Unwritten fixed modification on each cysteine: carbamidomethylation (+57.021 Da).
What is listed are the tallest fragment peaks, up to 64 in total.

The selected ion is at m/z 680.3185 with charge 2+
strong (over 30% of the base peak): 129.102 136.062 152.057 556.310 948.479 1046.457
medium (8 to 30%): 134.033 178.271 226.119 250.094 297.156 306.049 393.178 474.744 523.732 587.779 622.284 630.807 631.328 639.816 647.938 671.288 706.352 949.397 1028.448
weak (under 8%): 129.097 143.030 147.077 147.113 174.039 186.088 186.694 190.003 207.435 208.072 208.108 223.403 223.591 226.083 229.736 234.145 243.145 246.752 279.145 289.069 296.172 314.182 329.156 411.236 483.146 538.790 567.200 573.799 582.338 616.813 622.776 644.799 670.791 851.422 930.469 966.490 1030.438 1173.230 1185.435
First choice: ANKPPES[Phospho]PPQSK, confident
Modifications: phosphorylation on S7
Monoisotopic mass: 1358.6231 Da
Share of listed intensity explained: 59%
Cleavages seen: 7 of 11
Observed mass: 1358.622 Da
Fragment annotation: 129.102: y1-H2O, 147.113: y1, 186.088: b2, 226.119: int PQ, 234.145: y2, 243.145: int NK, 296.172: b3-H2O, 297.156: b3-NH3, 314.182: b3, 411.236: b4, 474.744: y9-H3PO4++, 523.732: y9++, 538.790: y10-H3PO4++, 556.310: y5, 587.779: y10++, 631.328: precursor-H3PO4++, 644.799: y11++, 706.352: b7-H3PO4, 851.422: y8-H3PO4, 948.479: y9-H3PO4, 949.397: y8, 1028.448: y9-H2O, 1046.457: y9

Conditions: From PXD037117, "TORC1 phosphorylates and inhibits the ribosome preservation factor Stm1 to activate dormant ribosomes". Species listed for the study: Saccharomyces cerevisiae and Homo sapiens. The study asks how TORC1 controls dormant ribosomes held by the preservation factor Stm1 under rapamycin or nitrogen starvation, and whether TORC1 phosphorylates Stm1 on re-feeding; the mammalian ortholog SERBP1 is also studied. Experimental condition: extract: phosphopeptides (Fe(III)-IMAC enrichment). Mass spectrometer used: Orbitrap Fusion Lumos.